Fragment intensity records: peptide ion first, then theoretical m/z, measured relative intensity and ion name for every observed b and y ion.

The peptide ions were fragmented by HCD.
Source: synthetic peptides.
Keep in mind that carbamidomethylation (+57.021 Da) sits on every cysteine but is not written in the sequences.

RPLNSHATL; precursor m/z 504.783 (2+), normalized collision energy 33
132.102 (rel. 0.030)[y(1)] 233.150 (rel. 0.140)[y(2)] 304.187 (rel. 0.010)[y(3)] 353.193 (rel. 1.000)[b(6)²⁺]
367.245 (rel. 0.020)[b(3)] 388.712 (rel. 0.530)[b(7)²⁺] 439.236 (rel. 0.360)[b(8)²⁺] 441.246 (rel. 0.010)[y(4)]
481.288 (rel. 0.070)[b(4)] 568.320 (rel. 0.360)[b(5)] 705.379 (rel. 0.260)[b(6)] 776.416 (rel. 0.100)[b(7)]
852.457 (rel. 0.010)[y(8)]

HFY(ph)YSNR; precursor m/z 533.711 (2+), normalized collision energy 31
175.119 (rel. 0.120)[y(1)] 285.135 (rel. 0.390)[b(2)] 289.162 (rel. 0.040)[y(2)] 376.194 (rel. 0.050)[y(3)]
465.181 (rel. 0.070)[y(6)²⁺] 528.164 (rel. 0.100)[b(3)] 539.257 (rel. 0.180)[y(4)] 691.228 (rel. 0.050)[b(4)]
778.260 (rel. 0.030)[b(5)] 782.287 (rel. 0.690)[y(5)] 892.303 (rel. 0.030)[b(6)] 929.355 (rel. 1.000)[y(6)]

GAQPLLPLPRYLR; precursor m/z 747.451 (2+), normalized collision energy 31
129.066 (rel. 0.140)[b(2)] 175.119 (rel. 0.470)[y(1)] 257.124 (rel. 0.250)[b(3)] 288.203 (rel. 0.020)[y(2)]
354.177 (rel. 0.140)[b(4)] 451.266 (rel. 0.060)[y(3)] 457.782 (rel. 0.200)[y(7)²⁺] 467.261 (rel. 0.180)[b(5)]
514.324 (rel. 0.090)[y(8)²⁺] 580.345 (rel. 0.240)[b(6)] 619.393 (rel. 1.000)[y(10)²⁺] 683.422 (rel. 0.160)[y(11)²⁺]
704.420 (rel. 0.100)[y(5)] 718.940 (rel. 0.080)[y(12)²⁺] 790.482 (rel. 0.020)[b(8)] 914.557 (rel. 0.650)[y(7)]
1027.641 (rel. 0.120)[y(8)] 1140.725 (rel. 0.030)[y(9)] 1237.778 (rel. 0.250)[y(10)] 1319.783 (rel. 0.200)[b(12)]

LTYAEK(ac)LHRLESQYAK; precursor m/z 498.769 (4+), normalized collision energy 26
147.113 (rel. 0.030)[y(1)] 215.139 (rel. 0.130)[b(2)] 218.150 (rel. 0.010)[y(2)] 497.769 (rel. 0.050)[y(8)²⁺]
509.272 (rel. 0.040)[y(4)] 515.279 (rel. 0.030)[y(12)³⁺] 538.958 (rel. 0.200)[y(13)³⁺] 566.299 (rel. 0.100)[y(9)²⁺]
593.313 (rel. 1.000)[y(14)³⁺] 596.304 (rel. 0.020)[y(5)] 622.841 (rel. 0.060)[y(10)²⁺] 626.995 (rel. 0.470)[y(15)³⁺]
707.894 (rel. 0.080)[y(11)²⁺] 772.415 (rel. 0.230)[y(12)²⁺] 807.934 (rel. 0.390)[y(13)²⁺] 838.430 (rel. 0.010)[y(7)]
889.465 (rel. 0.020)[y(14)²⁺]

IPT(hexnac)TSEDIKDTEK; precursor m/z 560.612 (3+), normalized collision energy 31
147.113 (rel. 0.526)[y(1)] 211.144 (rel. 0.671)[b(2)] 367.208 (rel. 0.908)[y(6)²⁺] 377.203 (rel. 0.540)[y(3)]
492.230 (rel. 0.540)[y(4)] 583.283 (rel. 0.816)[y(10)²⁺] 620.325 (rel. 0.184)[y(5)] 733.409 (rel. 0.290)[y(6)]
783.873 (rel. 0.184)[y(12)²⁺] 848.436 (rel. 0.276)[y(7)] 977.479 (rel. 0.303)[y(8)] 1165.558 (rel. 1.000)[y(10)]